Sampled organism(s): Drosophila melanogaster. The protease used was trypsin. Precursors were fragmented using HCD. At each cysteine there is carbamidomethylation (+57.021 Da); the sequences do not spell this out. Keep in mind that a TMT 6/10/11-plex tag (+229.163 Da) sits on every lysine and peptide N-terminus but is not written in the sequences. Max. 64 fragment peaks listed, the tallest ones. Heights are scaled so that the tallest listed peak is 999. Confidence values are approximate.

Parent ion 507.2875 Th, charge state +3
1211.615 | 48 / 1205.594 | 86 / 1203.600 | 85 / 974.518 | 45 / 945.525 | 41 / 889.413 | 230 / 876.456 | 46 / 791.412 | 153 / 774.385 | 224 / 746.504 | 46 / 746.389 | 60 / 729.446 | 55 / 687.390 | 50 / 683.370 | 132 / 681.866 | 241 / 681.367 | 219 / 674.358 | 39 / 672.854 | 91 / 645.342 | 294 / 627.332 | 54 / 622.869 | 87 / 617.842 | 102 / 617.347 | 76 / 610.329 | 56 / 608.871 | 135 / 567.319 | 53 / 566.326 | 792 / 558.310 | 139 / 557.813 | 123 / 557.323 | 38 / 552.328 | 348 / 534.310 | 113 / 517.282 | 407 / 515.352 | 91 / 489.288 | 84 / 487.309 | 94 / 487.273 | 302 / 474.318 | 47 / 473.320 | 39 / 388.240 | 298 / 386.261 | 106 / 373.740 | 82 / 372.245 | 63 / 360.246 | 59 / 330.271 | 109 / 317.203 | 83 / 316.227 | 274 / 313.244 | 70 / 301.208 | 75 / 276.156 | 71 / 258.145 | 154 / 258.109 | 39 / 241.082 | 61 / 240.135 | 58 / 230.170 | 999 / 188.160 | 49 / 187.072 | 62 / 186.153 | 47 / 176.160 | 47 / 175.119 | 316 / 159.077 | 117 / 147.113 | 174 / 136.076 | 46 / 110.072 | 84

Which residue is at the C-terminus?
Residue: arginine (R).

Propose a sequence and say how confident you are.
* AADASEDVKR 0.99

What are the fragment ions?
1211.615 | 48 unassigned / 1205.594 | 86 unassigned / 1203.600 | 85 unassigned / 974.518 | 45 unassigned / 945.525 | 41 y(6)-17 / 889.413 | 230 b(7) / 876.456 | 46 unassigned / 791.412 | 153 unassigned / 774.385 | 224 b(6) / 746.504 | 46 unassigned / 746.389 | 60 a(6) / 729.446 | 55 y(4)-17 / 687.390 | 50 unassigned / 683.370 | 132 unassigned / 681.866 | 241 unassigned / 681.367 | 219 unassigned / 674.358 | 39 unassigned / 672.854 | 91 unassigned / 645.342 | 294 b(5) / 627.332 | 54 b(5)-18 / 622.869 | 87 unassigned / 617.842 | 102 unassigned / 617.347 | 76 a(5) / 610.329 | 56 y(9)^2 / 608.871 | 135 unassigned / 567.319 | 53 unassigned / 566.326 | 792 unassigned / 558.310 | 139 b(4) / 557.813 | 123 unassigned / 557.323 | 38 unassigned / 552.328 | 348 unassigned / 534.310 | 113 unassigned / 517.282 | 407 unassigned / 515.352 | 91 y(2)-17 / 489.288 | 84 unassigned / 487.309 | 94 unassigned / 487.273 | 302 b(3) / 474.318 | 47 unassigned / 473.320 | 39 unassigned / 388.240 | 298 unassigned / 386.261 | 106 unassigned / 373.740 | 82 y(4)^2 / 372.245 | 63 b(2) / 360.246 | 59 unassigned / 330.271 | 109 unassigned / 317.203 | 83 unassigned / 316.227 | 274 y(3)^2 / 313.244 | 70 unassigned / 301.208 | 75 b(1) / 276.156 | 71 unassigned / 258.145 | 154 unassigned / 258.109 | 39 int. ADA / 241.082 | 61 unassigned / 240.135 | 58 unassigned / 230.170 | 999 intact tag / 188.160 | 49 unassigned / 187.072 | 62 unassigned / 186.153 | 47 unassigned / 176.160 | 47 unassigned / 175.119 | 316 y(1) / 159.077 | 117 unassigned / 147.113 | 174 unassigned / 136.076 | 46 unassigned / 110.072 | 84 unassigned

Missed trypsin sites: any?
1: after K9.

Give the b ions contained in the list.
b1, b2, b3, b4, b5, b6 and b7.

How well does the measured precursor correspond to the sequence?
The calculated m/z is 507.2875, so the error is -0.1 ppm.

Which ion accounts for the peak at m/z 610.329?
Ion: y(9)^2. m/z: 610.329. Corresponds to the last 9 residues (ADASEDVKR), charge 2+.